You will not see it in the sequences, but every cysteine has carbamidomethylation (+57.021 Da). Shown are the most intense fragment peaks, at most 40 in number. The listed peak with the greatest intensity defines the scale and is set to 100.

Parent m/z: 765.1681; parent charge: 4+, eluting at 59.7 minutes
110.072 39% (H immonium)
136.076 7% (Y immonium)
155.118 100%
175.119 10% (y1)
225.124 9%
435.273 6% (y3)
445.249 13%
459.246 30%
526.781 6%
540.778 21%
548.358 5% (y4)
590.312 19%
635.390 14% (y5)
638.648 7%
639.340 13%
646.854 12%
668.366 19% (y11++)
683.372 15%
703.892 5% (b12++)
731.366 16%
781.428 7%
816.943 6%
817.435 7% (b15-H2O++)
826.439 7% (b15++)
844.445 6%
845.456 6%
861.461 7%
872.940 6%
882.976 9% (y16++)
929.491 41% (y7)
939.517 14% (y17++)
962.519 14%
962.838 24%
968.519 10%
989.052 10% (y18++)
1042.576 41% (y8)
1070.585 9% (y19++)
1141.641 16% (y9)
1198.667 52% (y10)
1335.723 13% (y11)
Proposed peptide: [Acetyl]-LQETLGPHYVLLSSAAHGVLYMSLFIR [0.90]
Modified residues: acetylation on the N-terminus
Molecular formula: C142H221N35O38S
Calculated monoisotopic mass: 3056.6157 Da
Precursor error: +9.0 ppm
Cleavages seen: 15 of 26
Source protein: Phosphatidylinositol polyphosphate 5-phosphatase type IV (INPP5E, Q9NRR6)
Position in protein: 352-378
Measured neutral mass: 3056.643 Da

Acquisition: The specimen is from Homo sapiens. Proteins were subjected to digestion with trypsin. The experiment used HCD for fragmentation.